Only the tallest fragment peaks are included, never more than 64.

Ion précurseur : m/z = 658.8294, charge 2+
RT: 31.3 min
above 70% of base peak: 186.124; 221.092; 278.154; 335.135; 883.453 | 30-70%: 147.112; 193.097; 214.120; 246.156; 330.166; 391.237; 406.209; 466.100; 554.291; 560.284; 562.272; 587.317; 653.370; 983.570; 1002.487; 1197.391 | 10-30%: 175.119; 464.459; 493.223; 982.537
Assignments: 147.112 (y1 +K); 278.154 (y2 +M); 391.237 (y3 +I); 653.370 (y5 +VY); 883.453 (y7 +TE); 982.537 (y8 +V); 221.092 (b2 +YG); 335.135 (b3 +N); 193.097 (a2); 186.124 (NV-CO internal); 214.120 (NV internal); 330.166 (VTE internal)
Best hit: YGNVTEVYIMK - 0.99
Formula: C60H93N13O18S
Share of listed intensity explained: 61%
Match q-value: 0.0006
Precursor neutral mass: 1315.644 Da
Order taken from the database: Y1-G2, T5-E6, V7-Y8

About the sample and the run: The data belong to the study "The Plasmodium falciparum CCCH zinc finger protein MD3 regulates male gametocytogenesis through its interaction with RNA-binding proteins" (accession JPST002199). Experimental condition: organism: Plasmodium falciparum. Digested with trypsin. Tandem mass spectra were obtained by HCD.